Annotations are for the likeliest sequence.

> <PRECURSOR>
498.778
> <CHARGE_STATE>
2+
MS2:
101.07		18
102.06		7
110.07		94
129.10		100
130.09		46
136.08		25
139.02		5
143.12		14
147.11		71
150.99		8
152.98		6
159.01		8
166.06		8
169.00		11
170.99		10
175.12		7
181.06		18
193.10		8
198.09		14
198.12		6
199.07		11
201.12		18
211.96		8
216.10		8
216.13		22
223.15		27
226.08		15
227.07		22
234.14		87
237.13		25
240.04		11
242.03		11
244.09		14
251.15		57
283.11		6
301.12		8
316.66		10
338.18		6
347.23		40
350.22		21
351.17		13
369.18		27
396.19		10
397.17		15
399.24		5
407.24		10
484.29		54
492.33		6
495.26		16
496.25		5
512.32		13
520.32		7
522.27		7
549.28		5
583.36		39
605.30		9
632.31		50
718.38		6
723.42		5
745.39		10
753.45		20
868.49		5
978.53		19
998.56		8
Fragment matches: 129.10 y1-H2O, 110.07 imm. H, 234.14 y2, 147.11 y1, 251.15 HI internal, 484.29 y4, 632.31 b6-H2O, 130.09 y1-NH3, 347.23 y3, 583.36 y5, 223.15 HI-CO internal, 237.13 VH internal, 227.07 b2-NH3, 216.13 y2-H2O, 350.22 LVH internal, 753.45 y7, 201.12 IS internal, 101.07 a1, 495.26 b5-H2O, 226.08 b2-H2O, 397.17 b4-NH3, 244.09 b2, 407.24 GLVH internal, 316.66 b6-H2O^2+, 745.39 b7-H2O, 396.19 b4-H2O, 301.12 b3, 216.10 a2, 338.18 HIS internal, 283.11 b3-H2O, 496.25 b5-NH3, 868.49 y8
Putative peptide: QDGLVHISK (prob. 0.99)
Molecular formula: C43H73N13O14; Calculated mass: 995.5400 Da; Cleavages seen: 8 of 8; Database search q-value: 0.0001; Protein match: Uncharacterized protein YdcI (ydcI, O31489); Observed mass: 995.541 Da; Order not fixed by the main ion series: none

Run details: Taxon: Bacillus subtilis subsp. subtilis str. 168. Experimental condition: strain: 168. Digestion of the proteins employed trypsin. For these measurements the instrument was Q Exactive.